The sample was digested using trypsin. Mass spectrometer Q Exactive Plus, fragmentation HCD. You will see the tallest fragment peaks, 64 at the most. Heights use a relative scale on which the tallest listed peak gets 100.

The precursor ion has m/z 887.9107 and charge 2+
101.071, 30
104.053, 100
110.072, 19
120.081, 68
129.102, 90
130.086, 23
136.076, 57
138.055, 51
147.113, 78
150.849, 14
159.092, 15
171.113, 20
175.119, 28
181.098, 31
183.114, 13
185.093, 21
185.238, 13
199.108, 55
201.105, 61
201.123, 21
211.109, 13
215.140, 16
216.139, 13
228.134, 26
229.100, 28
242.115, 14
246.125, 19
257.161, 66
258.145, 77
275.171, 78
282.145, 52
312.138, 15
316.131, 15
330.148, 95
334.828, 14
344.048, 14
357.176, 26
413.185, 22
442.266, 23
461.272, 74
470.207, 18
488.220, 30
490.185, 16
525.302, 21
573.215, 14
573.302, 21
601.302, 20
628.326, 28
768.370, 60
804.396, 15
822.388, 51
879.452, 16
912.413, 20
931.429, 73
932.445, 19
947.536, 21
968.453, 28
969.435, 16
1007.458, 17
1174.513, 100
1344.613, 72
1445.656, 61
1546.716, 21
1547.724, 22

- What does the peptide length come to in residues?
  Its length is 15 residues.

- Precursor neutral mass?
  It is 1773.807 Da, since (m/z − 1.00728) × 2 gives that value.

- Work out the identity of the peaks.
  147.113 -> y(1) +K, 275.171 -> y(2) +Q, 461.272 -> y(4) +SV, 768.370 -> y(6) +C(+57.02)F, 931.429 -> y(7) +Y, 1174.513 -> y(9) +NE, 1344.613 -> y(11) +GI, 1445.656 -> y(12) +T, 1546.716 -> y(13) +T, 822.388 -> y(14)^2+ +P, 229.100 -> b(2) +MP, 330.148 -> b(3) +T, 488.220 -> b(5) +TG, 601.302 -> b(6) +I, 1007.458 -> b(9) +NEY, 129.102 -> y(1)-18, 130.086 -> y(1)-17, 257.161 -> y(2)-18, 258.145 -> y(2)-17, 312.138 -> b(3)-18, 413.185 -> b(4)-18, 470.207 -> b(5)-18, 201.105 -> a(2), 573.302 -> a(6), 171.113 -> GI internal, 181.098 -> PT-18 internal, 199.108 -> PT internal, 228.134 -> IN internal, 357.176 -> INE internal, 101.071 -> imm. Q, 104.053 -> imm. M, 120.081 -> imm. F, 136.076 -> imm. Y, 1547.724 -> y(13) isotope

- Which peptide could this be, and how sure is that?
  MPTTGINEYC(+57.02)FSVQK
Assignment confidence: very strong
Not ruled out: none

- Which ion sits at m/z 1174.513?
  For m/z 1174.513, the assignment is y(9): the last 9 residues (NEYCFSVQK), charge 1+.

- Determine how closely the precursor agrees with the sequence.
  By calculation the m/z is 887.9106, which means an error of +0.1 ppm.